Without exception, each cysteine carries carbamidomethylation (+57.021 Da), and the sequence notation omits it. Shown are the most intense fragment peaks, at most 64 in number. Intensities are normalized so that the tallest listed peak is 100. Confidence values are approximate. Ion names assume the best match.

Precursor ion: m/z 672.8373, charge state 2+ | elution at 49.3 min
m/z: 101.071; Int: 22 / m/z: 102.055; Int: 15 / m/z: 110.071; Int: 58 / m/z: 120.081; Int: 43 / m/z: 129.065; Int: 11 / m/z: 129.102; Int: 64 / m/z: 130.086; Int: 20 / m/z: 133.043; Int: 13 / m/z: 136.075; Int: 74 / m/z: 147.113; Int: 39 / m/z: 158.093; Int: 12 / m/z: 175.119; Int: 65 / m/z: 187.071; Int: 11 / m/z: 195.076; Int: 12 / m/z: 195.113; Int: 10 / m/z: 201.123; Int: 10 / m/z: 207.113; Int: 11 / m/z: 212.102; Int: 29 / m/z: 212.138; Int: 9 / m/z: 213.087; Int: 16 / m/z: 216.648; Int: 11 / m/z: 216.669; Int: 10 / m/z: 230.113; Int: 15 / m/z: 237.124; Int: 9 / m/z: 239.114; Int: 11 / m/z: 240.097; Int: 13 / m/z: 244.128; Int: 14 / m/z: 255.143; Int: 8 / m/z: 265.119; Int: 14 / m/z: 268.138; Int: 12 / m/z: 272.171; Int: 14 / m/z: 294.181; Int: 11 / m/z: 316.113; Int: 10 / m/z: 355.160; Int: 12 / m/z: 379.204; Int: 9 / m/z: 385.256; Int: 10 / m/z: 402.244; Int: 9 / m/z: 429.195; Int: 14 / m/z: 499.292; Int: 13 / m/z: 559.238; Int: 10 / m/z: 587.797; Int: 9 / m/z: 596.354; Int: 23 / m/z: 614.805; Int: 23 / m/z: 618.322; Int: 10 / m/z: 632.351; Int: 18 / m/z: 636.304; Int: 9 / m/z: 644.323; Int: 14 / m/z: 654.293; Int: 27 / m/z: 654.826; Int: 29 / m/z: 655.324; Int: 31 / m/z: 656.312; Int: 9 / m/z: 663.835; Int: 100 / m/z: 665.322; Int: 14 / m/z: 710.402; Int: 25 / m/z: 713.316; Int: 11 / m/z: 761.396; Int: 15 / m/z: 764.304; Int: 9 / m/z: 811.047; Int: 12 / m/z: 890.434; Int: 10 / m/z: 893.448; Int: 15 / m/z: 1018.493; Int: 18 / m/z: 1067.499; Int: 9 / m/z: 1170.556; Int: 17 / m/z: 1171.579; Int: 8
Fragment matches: {"175.119": "y1", "632.351": "y5", "761.396": "y6", "890.434": "y7", "1018.493": "y8", "587.797": "y9^2", "713.316": "b5", "1170.556": "b9", "158.093": "y1-NH3", "663.835": "precursor-H2O^2", "101.071": "imm. Q", "102.055": "imm. E", "133.043": "imm. C(cam)"}
Sequence: (+42.01)-QRQEELCLAR
Confidence: likely

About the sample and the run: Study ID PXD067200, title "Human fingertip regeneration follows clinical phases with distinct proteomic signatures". The sample derives from Homo sapiens. Recorded for this sample: material: wound fluid; clinical group: fingertip amputation wound; treatment: silicone finger cap. Protease for the digest: trypsin. Instrument of acquisition: Q Exactive HF.